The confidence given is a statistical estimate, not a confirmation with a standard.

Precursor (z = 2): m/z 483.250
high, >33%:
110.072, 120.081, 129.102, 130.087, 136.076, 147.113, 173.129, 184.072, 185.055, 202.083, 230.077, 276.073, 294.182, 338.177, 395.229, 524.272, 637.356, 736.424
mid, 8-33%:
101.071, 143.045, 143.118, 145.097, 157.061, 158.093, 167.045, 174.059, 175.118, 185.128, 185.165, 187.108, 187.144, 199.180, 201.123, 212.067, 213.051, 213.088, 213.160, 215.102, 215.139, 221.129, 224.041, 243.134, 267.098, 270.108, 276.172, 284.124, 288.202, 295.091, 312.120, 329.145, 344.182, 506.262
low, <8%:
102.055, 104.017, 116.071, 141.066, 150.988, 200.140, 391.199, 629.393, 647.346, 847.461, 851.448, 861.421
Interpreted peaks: {"y5": 637.36, "b2": 230.08, "y1": 147.11, "y1-H2O": 129.10, "y4": 524.27, "imm(F)": 120.08, "y3": 395.23, "a2": 202.08, "y2": 294.18, "y1-NH3": 130.09, "y6": 736.42, "b3": 329.15, "y4-H2O": 506.26, "int(IE)": 243.13, "int(VI-CO)": 185.17, "int(VI)": 213.16, "b2-NH3": 213.05, "int(DV-CO)": 187.11, "y2-H2O": 276.17, "b2-H2O": 212.07, "int(DV)": 215.10, "int(IE-CO)": 215.14, "int(IET)": 344.18, "b3-NH3": 312.12, "imm(E)": 102.06, "y7": 851.45}
Proposed sequence: NDVIETFK
Certainty: 0.99
Modified residues: none; Formula: C43H68N10O15; Theoretical neutral mass: 964.4866 Da; Matched intensity: 56%; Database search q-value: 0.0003; Source protein: Putative methyltransferase YqeM (yqeM, P54458); Position in protein: 114-121; Measured neutral mass: 964.485 Da; Order not shown by the fragments: none

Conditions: The material is from Bacillus subtilis subsp. subtilis str. 168. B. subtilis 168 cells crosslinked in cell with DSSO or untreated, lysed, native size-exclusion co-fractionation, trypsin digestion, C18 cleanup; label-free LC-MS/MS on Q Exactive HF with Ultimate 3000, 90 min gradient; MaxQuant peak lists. Conditions of this sample: strain: 168. Protease for the digest: trypsin.